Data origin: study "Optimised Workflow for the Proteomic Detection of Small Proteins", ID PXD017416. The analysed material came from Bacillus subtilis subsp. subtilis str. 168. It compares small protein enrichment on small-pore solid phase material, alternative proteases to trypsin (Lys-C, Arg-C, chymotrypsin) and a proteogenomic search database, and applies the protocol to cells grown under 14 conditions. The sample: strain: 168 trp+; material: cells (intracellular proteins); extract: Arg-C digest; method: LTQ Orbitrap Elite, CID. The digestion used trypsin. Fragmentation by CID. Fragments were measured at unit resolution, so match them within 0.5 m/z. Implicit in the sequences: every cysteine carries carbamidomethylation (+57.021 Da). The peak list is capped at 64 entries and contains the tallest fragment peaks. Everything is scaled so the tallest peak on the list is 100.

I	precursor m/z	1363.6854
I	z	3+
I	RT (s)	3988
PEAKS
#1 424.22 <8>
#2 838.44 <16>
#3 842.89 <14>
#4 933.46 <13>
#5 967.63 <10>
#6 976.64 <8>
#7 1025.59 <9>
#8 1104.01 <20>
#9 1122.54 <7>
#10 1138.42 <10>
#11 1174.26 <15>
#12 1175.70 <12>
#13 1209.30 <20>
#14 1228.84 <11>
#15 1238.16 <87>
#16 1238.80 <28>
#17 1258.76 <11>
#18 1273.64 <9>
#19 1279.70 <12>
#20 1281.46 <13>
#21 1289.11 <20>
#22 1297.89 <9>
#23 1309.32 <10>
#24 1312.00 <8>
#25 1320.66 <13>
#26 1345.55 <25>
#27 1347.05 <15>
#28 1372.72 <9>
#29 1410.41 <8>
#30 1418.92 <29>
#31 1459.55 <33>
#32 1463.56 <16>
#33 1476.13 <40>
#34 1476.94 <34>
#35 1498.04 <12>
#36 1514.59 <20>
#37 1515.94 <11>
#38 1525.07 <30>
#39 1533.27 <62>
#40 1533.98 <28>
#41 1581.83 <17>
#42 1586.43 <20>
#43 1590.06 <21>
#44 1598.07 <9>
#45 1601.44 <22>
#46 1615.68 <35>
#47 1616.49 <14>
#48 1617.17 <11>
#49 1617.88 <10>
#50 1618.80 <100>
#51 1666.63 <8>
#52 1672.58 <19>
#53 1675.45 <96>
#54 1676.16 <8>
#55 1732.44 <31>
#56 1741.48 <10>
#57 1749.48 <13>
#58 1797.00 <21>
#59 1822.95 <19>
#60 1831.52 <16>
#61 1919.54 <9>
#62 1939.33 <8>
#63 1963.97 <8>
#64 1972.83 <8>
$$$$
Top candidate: AVEQAELNGLNDFLTGPNAIAFSTEDVVAPAKVLNDFAK 0.60
Observed mass: 4088.034 Da
Assigned peaks:
b20-H2O++ or b10 1025.59
y21++ 1104.01
b11-NH3 1122.54
y23++ 1209.30
y28++ 1476.13
b14 1514.59
y29++ 1533.27
y15 or b15 1615.68
y31++ 1617.88
b16 1672.58
y35++ 1831.52
b38-NH3++ 1963.97